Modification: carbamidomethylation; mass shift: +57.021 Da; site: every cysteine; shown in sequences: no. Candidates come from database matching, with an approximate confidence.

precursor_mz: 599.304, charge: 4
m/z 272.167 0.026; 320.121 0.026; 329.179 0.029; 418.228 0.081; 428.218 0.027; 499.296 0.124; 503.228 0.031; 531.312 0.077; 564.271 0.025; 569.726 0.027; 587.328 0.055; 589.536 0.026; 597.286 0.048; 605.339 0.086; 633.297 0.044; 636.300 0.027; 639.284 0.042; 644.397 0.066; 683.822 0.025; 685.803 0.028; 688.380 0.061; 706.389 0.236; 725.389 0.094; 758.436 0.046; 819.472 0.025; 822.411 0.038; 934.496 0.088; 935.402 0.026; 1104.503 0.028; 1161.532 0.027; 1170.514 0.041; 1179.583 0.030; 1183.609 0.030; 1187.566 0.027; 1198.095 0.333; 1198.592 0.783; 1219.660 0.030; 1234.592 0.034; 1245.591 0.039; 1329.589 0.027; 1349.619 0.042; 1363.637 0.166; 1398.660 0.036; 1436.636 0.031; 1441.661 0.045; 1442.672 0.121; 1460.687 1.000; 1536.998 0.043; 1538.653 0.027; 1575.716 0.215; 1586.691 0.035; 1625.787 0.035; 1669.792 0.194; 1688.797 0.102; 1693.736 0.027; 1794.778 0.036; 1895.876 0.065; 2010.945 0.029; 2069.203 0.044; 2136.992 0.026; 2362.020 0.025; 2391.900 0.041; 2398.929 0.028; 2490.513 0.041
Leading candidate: TRLFSTLDPELMLNPENLPR with a calcium ion in place of two protons (+37.947 Da) (unlocalised)
Assignment confidence: 90%
Protein: Golgin subfamily A member 3 (GOLGA3, Q08378); Location: 181-200; Organism: Homo sapiens
Peak labels: y_12 at 1460.69, b_6 at 706.39, y_13 at 1575.72, b_14 at 1669.79, y_11 at 1363.64, y_4 at 499.30, b_12 at 1442.67, y_14 at 1688.80, y_6 at 725.39, b_8 at 934.50, b_5 at 605.34, b_16 at 1895.88, b_6-H2O at 688.38, b_5-H2O at 587.33, y_7-NH3 at 822.41, y_2 at 272.17, b_7 at 819.47

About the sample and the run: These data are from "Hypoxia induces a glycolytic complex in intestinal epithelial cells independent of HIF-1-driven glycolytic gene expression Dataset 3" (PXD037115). Organism(s): Homo sapiens. Conditions of this sample: strain: Caco-2; material: cells. Protein cleavage by trypsin. Spectra were acquired on Q Exactive. The peak lists were processed by MaxQuant, which moves fragments of known charge to their 1+ m/z.